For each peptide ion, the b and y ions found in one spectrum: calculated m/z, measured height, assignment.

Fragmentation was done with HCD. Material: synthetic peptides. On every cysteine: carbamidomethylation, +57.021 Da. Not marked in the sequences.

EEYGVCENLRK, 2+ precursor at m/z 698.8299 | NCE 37
```text
147.113[3] = y1+
259.092[38] = b2+
303.214[8] = y2+
410.211[18] = y6++
416.298[6] = y3+
422.156[2] = b3+
459.745[7] = y7++
479.177[3] = b4+
488.256[13] = y8++
530.341[19] = y4+
569.787[17] = y9++
634.309[2] = y10++
659.383[23] = y5+
819.414[100] = y6+
918.483[20] = y7+
975.504[63] = y8+
1138.567[26] = y9+
1250.547[2] = b10+
```

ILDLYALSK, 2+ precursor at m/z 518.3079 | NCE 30
```text
147.113[2] = y1+
227.175[21] = b2+
234.145[7] = y2+
342.202[12] = b3+
347.229[7] = y3+
418.266[9] = y4+
461.766[1] = y8++
581.329[14] = y5+
689.387[2] = b6+
694.413[15] = y6+
809.440[100] = y7+
922.524[37] = y8+
```

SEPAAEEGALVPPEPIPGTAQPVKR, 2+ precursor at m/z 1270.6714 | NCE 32
```text
175.119[3] = y1+
385.172[1] = b4+
499.335[3] = y4+
585.251[3] = b6+
714.294[3] = b7+
743.922[28] = y14++
771.316[3] = b8+
842.353[14] = b9+
953.553[12] = y9+
955.437[15] = b10+
1054.505[8] = b11+
1162.634[1] = y23++
1163.690[12] = y11+
1292.732[3] = y12+
1389.785[4] = y13+
1486.838[100] = y14+
1585.906[8] = y15+
1698.990[2] = y16+
```

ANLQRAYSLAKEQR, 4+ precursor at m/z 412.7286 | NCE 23
```text
175.119[1] = y1+
186.087[15] = b2+
280.661[2] = y4++
299.171[3] = b3+
303.178[5] = y2+
316.180[6] = y5++
372.722[5] = y6++
407.895[20] = y10+++
409.219[2] = b7++
416.238[22] = y7++
432.220[6] = y3+
450.581[34] = y11+++
488.276[100] = y12+++
491.932[7] = b13+++
497.769[9] = y8++
526.290[66] = y13+++
533.288[5] = y9++
560.315[6] = y4+
631.352[6] = y5+
675.368[2] = y11++
```

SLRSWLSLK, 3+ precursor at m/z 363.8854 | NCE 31
```text
147.113[100] = y1+
179.116[3] = b3++
201.123[19] = b2+
260.197[36] = y2+
315.672[6] = b5++
347.229[87] = y3+
357.224[28] = b3+
444.257[36] = b4+
445.266[28] = y7++
460.313[34] = y4+
472.272[3] = b8++
501.808[13] = y8++
630.336[75] = b5+
646.392[1] = y5+
733.424[3] = y6+
743.420[19] = b6+
```

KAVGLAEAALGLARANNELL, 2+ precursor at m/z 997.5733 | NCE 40
```text
200.139[48] = b2+
245.186[5] = y2+
299.208[50] = b3+
356.229[32] = b4+
469.313[37] = b5+
540.350[23] = b6+
669.393[16] = b7+
740.430[11] = b8+
811.467[14] = b9+
829.453[18] = y7+
900.490[29] = y8+
924.551[9] = b10+
981.573[7] = b11+
1013.574[18] = y9+
1070.595[100] = y10+
1183.679[59] = y11+
1254.716[54] = y12+
1325.754[66] = y13+
1454.796[36] = y14+
1525.833[34] = y15+
1638.917[5] = y16+
1695.939[12] = y17+
```